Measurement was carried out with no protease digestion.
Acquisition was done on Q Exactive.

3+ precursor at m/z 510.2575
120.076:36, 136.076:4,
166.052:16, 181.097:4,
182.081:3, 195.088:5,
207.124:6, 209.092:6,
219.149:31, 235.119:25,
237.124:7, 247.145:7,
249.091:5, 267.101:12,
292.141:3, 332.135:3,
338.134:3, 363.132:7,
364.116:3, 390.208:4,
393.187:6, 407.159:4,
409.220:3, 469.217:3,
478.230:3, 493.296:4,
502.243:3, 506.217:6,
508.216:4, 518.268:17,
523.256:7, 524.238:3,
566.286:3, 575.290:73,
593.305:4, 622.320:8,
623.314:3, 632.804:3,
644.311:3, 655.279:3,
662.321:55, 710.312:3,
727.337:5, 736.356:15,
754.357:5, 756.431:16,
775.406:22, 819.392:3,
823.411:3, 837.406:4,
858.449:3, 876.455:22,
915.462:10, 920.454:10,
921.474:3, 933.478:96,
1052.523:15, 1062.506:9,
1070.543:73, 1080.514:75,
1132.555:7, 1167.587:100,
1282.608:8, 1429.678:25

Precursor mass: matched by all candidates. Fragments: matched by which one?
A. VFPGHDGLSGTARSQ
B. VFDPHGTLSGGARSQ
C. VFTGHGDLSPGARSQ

Answer: B (VFDPHGTLSGGARSQ).

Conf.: 99%
Matched peaks: {"int HG": 195.088, "int PH-28": 207.124, "a2": 219.149, "int PH": 235.119, "b2": 247.145, "int PHG": 292.141, "y3": 390.208, "int PHGT": 393.187, "int HGTL": 409.220, "y5": 518.268, "y6": 575.290, "int PHGTLS": 593.305, "y13-18^2": 632.804, "y7-18": 644.311, "y7": 662.321, "b7": 754.357, "y8": 775.406, "y9-18": 858.449, "y9": 876.455, "y10-18": 915.462, "y10": 933.478, "y11-18": 1052.523, "y11": 1070.543, "y12": 1167.587, "y13": 1282.608, "y14": 1429.678}